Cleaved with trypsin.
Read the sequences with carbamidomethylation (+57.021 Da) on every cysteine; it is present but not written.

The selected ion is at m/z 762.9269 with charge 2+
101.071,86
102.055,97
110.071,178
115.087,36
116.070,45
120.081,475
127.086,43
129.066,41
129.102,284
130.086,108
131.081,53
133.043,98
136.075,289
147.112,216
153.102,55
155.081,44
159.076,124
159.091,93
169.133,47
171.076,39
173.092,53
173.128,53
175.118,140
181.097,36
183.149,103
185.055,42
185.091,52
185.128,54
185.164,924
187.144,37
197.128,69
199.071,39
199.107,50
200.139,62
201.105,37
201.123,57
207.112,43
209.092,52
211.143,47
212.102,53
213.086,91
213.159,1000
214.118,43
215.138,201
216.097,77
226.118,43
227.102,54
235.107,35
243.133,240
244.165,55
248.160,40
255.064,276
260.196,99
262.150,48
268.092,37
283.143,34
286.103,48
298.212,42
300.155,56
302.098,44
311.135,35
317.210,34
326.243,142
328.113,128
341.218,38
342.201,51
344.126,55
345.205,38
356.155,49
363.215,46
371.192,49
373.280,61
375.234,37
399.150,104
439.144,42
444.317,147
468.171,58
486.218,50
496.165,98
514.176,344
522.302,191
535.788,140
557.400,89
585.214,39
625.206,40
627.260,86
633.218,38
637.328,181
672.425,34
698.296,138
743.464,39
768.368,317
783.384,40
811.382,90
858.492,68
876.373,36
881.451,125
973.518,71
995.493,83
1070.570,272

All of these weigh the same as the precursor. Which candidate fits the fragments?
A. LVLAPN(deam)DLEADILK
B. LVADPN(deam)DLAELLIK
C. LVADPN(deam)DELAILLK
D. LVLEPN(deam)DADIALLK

Result: D, LVLEPN(deam)DADIALLK.

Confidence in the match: firm, 99%
Fragment annotation:
* 102.055 = immonium E
* 129.102 = y1-H2O
* 130.086 = y1-NH3
* 147.112 = y1
* 185.164 = a2
* 213.159 = b2
* 260.196 = y2
* 298.212 = internal-IAL
* 300.155 = internal-ADI
* 302.098 = internal-N(deam)DA
* 326.243 = b3
* 328.113 = internal-PN(deam)D
* 342.201 = internal-VLE
* 371.192 = internal-ADIA
* 373.280 = y3
* 399.150 = internal-PN(deam)DA
* 444.317 = y4
* 514.176 = internal-PN(deam)DAD
* 535.788 = y10^2
* 557.400 = y5
* 627.260 = internal-PN(deam)DADI
* 672.425 = y6
* 743.464 = y7
* 858.492 = y8
* 973.518 = y9
* 1070.570 = y10